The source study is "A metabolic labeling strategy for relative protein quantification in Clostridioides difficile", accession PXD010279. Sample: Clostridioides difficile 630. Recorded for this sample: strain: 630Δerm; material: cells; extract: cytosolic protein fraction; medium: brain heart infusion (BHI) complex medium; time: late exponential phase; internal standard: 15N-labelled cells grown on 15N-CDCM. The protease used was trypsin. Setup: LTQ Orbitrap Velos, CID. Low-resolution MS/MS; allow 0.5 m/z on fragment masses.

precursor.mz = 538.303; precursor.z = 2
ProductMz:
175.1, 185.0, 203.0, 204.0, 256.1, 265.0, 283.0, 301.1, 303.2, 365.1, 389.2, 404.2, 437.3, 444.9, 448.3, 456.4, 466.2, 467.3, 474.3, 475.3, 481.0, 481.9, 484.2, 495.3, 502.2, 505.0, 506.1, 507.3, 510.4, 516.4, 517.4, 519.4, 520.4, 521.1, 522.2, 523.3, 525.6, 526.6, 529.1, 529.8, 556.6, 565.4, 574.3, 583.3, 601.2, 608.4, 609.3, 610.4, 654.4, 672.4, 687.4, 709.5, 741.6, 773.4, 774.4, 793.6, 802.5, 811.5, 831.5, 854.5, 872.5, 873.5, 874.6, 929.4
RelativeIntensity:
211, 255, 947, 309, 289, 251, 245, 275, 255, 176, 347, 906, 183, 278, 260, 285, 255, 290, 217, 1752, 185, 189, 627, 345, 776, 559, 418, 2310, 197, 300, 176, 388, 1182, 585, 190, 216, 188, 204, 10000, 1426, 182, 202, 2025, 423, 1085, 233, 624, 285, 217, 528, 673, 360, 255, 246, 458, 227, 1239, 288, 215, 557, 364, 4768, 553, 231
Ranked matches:
#1 TTADLVATVGK - very strong
Chemical formula: C46H82N12O17; Calculated mass: 1074.5921 Da; Bonds covered: 9 of 10; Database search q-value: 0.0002; Protein: N-carbamoyl-L-amino acid hydrolase (CD630_20270, Q187Z4); Taxon: Clostridioides difficile; Measured neutral mass: 1074.591 Da
Matched peaks:
ion	m/z
p-H2O++	529.1
y9	873.5
y6	574.3
y5	475.3
y8	802.5
b6	601.2
b2	203.0
y4	404.2
b5	502.2
y7	687.4
b5-H2O	484.2
b9-H2O	854.5
y9 isotope	874.6
b7	672.4
b6-H2O	583.3
b9	872.5
b4	389.2
b3-H2O	256.1
b2-H2O	185.0
y3	303.2
b8	773.4
b10	929.4
b7-H2O	654.4
a2	175.1